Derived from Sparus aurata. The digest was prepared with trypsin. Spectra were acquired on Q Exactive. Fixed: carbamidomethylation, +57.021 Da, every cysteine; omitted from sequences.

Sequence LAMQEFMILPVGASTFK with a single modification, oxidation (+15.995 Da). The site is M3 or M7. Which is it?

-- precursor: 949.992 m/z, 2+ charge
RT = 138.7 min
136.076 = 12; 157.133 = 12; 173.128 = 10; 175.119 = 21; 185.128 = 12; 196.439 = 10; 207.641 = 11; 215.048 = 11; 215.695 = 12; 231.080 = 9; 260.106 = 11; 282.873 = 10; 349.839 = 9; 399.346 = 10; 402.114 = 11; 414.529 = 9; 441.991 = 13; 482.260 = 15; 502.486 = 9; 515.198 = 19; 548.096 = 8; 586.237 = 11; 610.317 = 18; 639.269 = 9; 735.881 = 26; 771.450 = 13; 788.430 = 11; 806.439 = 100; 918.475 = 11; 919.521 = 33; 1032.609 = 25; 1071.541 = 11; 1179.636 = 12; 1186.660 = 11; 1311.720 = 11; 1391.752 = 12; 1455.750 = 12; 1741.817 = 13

M7 fits y11 at 1179.636 and y13 at 1455.750; the alternative, M3, fails to. Answer: M7 (LAMQEFM(ox)ILPVGASTFK).

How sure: 99%
Marked peaks: [(482.260, "y4"), (610.317, "y6"), (806.439, "y8"), (919.521, "y9"), (1032.609, "y10"), (1179.636, "y11"), (1455.750, "y13"), (185.128, "b2"), (788.430, "y8-H2O"), (1391.752, "y13-CH4SO"), (157.133, "a2"), (260.106, "int MQ")]